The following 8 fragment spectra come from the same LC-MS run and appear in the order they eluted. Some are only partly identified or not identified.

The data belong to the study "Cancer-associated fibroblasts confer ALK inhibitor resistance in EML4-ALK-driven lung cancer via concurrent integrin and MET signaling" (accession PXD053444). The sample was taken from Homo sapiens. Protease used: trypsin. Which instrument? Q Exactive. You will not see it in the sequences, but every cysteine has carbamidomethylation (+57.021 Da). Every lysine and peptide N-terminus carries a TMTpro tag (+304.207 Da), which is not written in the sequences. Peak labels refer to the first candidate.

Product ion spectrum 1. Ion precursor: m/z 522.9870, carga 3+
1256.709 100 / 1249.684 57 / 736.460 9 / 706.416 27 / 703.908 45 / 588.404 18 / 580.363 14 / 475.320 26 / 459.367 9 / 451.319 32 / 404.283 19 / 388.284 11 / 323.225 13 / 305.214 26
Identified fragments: 451.319 -> y1 +K, 580.363 -> y2 +E, 736.460 -> y3 +R, 404.283 -> b1 +V, 475.320 -> b2 +A, 588.404 -> b3 +L, 305.214 -> tag ion
Proposed peptides:
1) VALQDREK - fairly high
PTMs: only the fixed ones | Theoretical neutral mass: 1565.9386 Da | Cleavages seen: 6 of 7

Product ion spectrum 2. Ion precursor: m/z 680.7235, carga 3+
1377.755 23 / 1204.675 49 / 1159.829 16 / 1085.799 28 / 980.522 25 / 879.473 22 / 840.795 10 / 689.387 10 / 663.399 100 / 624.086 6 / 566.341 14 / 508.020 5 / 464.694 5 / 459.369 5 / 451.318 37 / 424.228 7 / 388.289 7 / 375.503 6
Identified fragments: 451.318 -> y1 +K, 566.341 -> y2 +D, 663.399 -> y3 +P, 879.473 -> y5 +SE, 980.522 -> y6 +T, 1377.755 -> b10, 689.387 -> b10^2
Proposed peptides:
1) RSLNSVVTSEPDK - fairly high
PTMs: only the fixed ones | Theoretical neutral mass: 2039.1508 Da | Cleavages seen: 5 of 12

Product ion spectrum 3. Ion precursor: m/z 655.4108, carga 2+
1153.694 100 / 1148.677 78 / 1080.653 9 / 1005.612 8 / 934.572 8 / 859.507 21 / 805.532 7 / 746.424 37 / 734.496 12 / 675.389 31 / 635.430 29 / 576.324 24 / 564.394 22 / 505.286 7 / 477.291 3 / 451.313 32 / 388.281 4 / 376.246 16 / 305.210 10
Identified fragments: 451.313 -> y1 +K, 564.394 -> y2 +L, 635.430 -> y3 +A, 376.246 -> b1 +A, 305.210 -> tag ion
Proposed peptides:
1) AGQNALK - medium

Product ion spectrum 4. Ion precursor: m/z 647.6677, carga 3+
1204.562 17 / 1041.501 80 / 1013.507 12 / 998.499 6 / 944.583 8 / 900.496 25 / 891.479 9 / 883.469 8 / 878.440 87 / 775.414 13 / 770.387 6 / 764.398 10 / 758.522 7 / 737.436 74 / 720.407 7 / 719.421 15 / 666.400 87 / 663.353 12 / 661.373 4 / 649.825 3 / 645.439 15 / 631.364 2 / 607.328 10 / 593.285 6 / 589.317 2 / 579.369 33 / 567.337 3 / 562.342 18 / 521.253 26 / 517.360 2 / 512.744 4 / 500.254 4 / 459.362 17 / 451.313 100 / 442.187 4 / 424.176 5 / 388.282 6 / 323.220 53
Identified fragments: none made
Proposed peptides: unassigned

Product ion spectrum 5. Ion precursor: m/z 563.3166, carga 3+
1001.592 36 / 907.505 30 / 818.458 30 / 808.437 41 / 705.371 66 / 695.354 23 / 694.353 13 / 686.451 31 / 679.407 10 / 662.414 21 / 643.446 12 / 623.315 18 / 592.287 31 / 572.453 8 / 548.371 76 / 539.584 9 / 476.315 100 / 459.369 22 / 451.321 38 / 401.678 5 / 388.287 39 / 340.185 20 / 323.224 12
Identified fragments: none made
Proposed peptides: unidentified

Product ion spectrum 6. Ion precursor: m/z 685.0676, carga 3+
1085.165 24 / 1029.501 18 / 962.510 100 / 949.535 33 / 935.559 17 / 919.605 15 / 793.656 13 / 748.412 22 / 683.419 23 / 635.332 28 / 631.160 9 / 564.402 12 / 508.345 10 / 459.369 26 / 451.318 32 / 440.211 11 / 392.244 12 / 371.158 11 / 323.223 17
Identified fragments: 451.318 -> y1 +K, 564.402 -> y2 +L, 919.605 -> y5 +AQR, 392.244 -> b1 +S, 635.332 -> b3 +QD, 748.412 -> b4 +L, 962.510 -> b6 +VD
Proposed peptides:
1) SQDLVDTAAQRLK - high
PTMs: only the fixed ones | Theoretical neutral mass: 2052.1824 Da | Cleavages seen: 7 of 12

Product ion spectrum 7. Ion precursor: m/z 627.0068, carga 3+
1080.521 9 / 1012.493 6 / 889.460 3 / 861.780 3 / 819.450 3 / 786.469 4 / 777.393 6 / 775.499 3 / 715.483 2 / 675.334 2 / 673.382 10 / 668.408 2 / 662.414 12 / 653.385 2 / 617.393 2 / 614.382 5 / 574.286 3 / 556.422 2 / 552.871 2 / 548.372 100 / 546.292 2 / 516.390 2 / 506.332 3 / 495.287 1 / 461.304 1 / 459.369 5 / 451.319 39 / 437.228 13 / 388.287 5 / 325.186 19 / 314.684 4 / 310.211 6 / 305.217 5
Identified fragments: none made
Proposed peptides: unknown

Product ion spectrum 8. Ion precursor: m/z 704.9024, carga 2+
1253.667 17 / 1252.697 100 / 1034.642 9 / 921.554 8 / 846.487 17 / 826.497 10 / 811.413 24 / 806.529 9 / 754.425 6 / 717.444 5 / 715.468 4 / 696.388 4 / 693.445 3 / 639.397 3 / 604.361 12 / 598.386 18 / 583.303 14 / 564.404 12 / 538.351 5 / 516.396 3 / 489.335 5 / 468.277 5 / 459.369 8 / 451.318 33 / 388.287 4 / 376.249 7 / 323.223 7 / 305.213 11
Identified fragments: none made
Proposed peptides: no peptide assigned
A peptide near this m/z would explain some peaks: AIDLEIK (2+), giving 451.318 -> y1, 489.335 -> b2, 564.404 -> y2, 604.361 -> b3, 693.445 -> y3, 717.444 -> b4, 806.529 -> y4, 846.487 -> b5, 921.554 -> y5, 1034.642 -> y6